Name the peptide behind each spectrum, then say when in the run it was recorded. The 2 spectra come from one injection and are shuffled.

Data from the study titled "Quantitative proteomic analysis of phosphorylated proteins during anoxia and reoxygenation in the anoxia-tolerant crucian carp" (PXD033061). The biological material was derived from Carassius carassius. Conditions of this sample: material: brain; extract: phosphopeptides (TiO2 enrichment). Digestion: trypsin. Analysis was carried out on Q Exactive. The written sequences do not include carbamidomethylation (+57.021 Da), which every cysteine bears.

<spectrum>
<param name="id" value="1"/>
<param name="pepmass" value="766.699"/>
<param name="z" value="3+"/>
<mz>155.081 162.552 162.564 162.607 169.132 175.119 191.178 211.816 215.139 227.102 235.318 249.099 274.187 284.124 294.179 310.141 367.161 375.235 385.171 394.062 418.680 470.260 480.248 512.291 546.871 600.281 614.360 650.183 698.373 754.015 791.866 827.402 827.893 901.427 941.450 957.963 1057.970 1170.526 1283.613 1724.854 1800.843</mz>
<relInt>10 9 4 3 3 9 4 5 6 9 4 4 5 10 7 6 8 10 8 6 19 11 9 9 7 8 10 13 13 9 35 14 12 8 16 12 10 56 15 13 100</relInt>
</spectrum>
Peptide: GPETIFAGQNLNDNEWHTVR (99%)
Ion assignments:
1800.843  y15
1170.526  y9
791.866  y13++
941.450  y7
1283.613  y10
698.373  y5
284.124  b3
375.235  y3
155.081  b2
512.291  y4
480.248  b5-H2O
175.119  y1
227.102  int PE
901.427  b9
385.171  b4
367.161  b4-H2O
215.139  int TI
274.187  y2
RT (min): 93.0

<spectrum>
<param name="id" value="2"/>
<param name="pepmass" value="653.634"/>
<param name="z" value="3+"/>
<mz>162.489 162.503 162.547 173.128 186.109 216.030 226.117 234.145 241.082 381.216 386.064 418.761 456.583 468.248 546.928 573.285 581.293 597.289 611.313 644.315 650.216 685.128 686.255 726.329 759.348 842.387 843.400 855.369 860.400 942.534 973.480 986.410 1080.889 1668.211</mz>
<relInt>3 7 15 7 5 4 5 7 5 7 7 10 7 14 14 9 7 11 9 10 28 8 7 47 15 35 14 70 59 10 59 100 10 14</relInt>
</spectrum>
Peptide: KTDLDADTIMEEESFSK (99%)
Ion assignments:
986.410  y8
855.369  y7
860.400  b8
973.480  b9
726.329  y6
842.387  b8-H2O
759.348  b7
468.248  y4
597.289  y5
644.315  b6
573.285  b5
234.145  y2
381.216  y3
RT (min): 83.1